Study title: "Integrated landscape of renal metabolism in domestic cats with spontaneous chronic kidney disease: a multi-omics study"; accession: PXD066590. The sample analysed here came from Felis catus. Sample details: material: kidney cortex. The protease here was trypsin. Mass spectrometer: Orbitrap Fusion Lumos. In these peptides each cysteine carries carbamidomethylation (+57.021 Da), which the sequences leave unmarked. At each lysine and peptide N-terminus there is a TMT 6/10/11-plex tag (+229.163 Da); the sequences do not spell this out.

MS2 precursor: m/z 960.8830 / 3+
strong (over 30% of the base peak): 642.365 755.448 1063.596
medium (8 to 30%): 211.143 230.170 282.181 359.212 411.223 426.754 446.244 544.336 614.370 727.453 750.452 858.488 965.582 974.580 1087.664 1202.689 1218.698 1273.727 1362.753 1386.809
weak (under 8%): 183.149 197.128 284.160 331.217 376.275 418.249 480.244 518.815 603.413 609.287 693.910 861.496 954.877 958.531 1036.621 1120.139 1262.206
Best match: ESPVIPLAESELLADILEEARK
Confidence: secure, 99%
PTMs: only the fixed ones
Theoretical neutral mass: 2879.6261 Da
Backbone bonds with an ion: 16 of 21
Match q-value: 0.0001
Taxon: Felis catus
Peak annotations: [(376.275, "y1"), (603.413, "y3"), (861.496, "y5"), (974.580, "y6"), (1087.664, "y7"), (544.336, "y7 2+"), (1202.689, "y8"), (1273.727, "y9"), (1386.809, "y10"), (693.910, "y10 2+"), (750.452, "y11 2+"), (858.488, "y13 2+"), (958.531, "y15 2+"), (1063.596, "y17 2+"), (1120.139, "y18 2+"), (359.212, "b1"), (446.244, "b2"), (642.365, "b4"), (755.448, "b5"), (965.582, "b7"), (1036.621, "b8"), (331.217, "a1"), (418.249, "a2"), (614.370, "a4"), (727.453, "a5"), (954.877, "prec-H2O 3+"), (183.149, "internal IP-CO"), (197.128, "internal PV"), (211.143, "internal IP"), (282.181, "internal PLA"), (284.160, "internal SPV"), (411.223, "internal PLAE"), (230.170, "intact tag")]